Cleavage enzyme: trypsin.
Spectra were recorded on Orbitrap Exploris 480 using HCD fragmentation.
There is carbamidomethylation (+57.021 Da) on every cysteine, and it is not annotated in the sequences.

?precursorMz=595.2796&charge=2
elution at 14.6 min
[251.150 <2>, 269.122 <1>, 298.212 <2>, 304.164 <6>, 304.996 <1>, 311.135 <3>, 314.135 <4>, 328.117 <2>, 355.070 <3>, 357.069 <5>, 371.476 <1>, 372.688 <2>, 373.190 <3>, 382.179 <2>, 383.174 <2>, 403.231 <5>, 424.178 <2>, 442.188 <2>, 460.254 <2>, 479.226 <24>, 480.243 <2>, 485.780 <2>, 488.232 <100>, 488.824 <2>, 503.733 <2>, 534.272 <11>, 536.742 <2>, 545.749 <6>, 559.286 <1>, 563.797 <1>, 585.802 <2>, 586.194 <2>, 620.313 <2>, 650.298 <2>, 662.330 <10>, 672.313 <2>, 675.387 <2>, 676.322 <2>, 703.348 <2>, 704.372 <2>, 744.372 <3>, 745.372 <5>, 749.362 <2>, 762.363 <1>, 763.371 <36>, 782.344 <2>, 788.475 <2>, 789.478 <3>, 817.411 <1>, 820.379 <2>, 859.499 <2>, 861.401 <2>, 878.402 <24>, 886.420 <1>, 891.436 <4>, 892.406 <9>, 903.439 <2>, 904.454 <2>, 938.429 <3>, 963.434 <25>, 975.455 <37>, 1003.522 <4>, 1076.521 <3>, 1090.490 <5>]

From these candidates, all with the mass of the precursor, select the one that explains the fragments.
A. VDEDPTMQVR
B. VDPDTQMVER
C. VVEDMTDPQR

(B)

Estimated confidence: confident
Ion assignments: 304.164 y2, 314.135 int. PDT, 328.117 int. DPD, 373.190 y6-H2O++, 403.231 y3, 479.226 y8-H2O++, 488.232 y8++, 534.272 y4, 536.742 y9-H2O++, 545.749 y9++, 662.330 y5, 745.372 y6-H2O, 763.371 y6, 878.402 y7, 975.455 y8, 1090.490 y9